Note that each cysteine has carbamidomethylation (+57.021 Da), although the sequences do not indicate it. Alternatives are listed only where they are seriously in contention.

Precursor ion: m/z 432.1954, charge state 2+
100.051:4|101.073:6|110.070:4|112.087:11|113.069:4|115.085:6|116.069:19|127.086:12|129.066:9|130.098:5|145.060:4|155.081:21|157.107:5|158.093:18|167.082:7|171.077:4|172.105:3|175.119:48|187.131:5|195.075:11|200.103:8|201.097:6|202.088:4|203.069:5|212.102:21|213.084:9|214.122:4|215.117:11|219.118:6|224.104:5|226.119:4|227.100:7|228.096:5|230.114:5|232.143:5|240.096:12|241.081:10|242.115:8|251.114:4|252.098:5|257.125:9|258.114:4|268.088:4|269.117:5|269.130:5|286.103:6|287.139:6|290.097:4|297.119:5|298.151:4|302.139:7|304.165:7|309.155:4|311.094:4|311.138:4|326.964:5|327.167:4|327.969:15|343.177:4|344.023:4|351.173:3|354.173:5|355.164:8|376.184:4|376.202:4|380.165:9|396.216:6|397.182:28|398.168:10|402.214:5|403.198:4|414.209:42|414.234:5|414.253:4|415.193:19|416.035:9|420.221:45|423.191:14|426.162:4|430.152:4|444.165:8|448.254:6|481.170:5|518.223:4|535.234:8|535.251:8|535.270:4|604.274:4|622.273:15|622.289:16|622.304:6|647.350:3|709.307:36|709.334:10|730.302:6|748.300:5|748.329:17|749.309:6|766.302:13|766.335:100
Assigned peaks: 175.12 -> y1, 232.14 -> y2, 420.22 -> y4, 535.25 -> y5, 622.27 -> y6, 709.31 -> y7, 355.16 -> y7^2, 766.34 -> y8, 155.08 -> b2, 242.12 -> b3, 444.17 -> b5, 157.11 -> y1-H2O, 158.09 -> y1-NH3, 215.12 -> y2-NH3, 302.14 -> y3-NH3, 402.21 -> y4-H2O, 403.20 -> y4-NH3, 518.22 -> y5-NH3, 604.27 -> y6-H2O, 748.33 -> y8-H2O, 749.31 -> y8-NH3, 224.10 -> b3-H2O, 311.14 -> b4-H2O, 426.16 -> b5-H2O, 127.09 -> a2, 214.12 -> a3, 423.19 -> prec-H2O^2, 145.06 -> internal-GS, 203.07 -> internal-SD, 290.10 -> internal-SSD, 112.09 -> R-NH3 immonium
Candidates, best first:
1. PGSSDTSGR 99%
Monoisotopic mass: 862.3781 Da | Share of listed intensity explained: 46% | Bond coverage: 7 of 8 | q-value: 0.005 | Neutral mass: 862.376 Da

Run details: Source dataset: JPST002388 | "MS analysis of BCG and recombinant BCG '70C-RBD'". The study checks expression of a recombinant fusion protein (MPB70 C-terminal region with the SARS-CoV-2 spike receptor-binding domain) in Mycobacterium bovis BCG. Culture filtrate and cell lysate of parental BCG and recombinant BCG 70C-RBD were separated by SDS-PAGE, and bands near 40 and 60 kDa were analysed by LC-MS/MS. Experimental condition: organism: Mycobacterium bovis BCG; medium: Sauton medium; extract: SDS-PAGE gel band, in-gel trypsin digest. Digestion of the proteins employed trypsin. Measurements were performed with TripleTOF 5600 as the instrument.